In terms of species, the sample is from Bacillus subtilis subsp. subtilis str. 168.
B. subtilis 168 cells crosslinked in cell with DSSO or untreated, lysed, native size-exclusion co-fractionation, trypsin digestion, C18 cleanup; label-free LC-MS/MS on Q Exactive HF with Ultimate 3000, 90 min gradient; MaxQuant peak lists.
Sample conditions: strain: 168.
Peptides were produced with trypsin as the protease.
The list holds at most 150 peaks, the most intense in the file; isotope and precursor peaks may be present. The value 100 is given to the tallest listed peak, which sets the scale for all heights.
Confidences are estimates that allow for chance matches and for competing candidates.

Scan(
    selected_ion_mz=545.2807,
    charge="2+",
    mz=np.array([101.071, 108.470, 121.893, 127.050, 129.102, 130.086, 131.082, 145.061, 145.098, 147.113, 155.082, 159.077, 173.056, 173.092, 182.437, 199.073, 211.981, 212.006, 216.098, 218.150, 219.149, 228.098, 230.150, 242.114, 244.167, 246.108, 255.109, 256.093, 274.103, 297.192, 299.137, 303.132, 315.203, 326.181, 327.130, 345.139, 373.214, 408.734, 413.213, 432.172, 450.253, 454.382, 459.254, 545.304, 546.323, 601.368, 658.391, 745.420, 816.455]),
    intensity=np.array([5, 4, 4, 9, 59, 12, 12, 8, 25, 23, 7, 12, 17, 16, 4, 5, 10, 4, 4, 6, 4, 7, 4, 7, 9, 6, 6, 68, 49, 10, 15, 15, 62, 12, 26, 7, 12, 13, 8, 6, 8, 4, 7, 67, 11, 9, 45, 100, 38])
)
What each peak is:
ion	m/z
y1	147.113
y2	218.150
y3	315.203
y6	601.368
y7	658.391
y8	745.420
y8²⁺	373.214
y9	816.455
y9²⁺	408.734
y10²⁺	459.254
b2	173.056
b3	274.103
b4	345.139
b5	432.172
y1-H2O	129.102
y1-NH3	130.086
y3-H2O	297.192
y10-H2O²⁺	450.253
b3-H2O	256.093
b4-H2O	327.130
a2	145.061
a3	246.108
int AS-CO	131.082
int TA-CO	145.098
int TA-H2O	155.082
int AS	159.077
int TA	173.092
int ASG	216.098
int TK	230.150
int SGGT	303.132
Likeliest peptide: GDTASGGTKPAK
How sure: 99%
Modifications: none; Chemical formula: C44H76N14O18; Neutral mass: 1088.547 Da; Order not fixed by the main ion series: G1-D2, G7-K9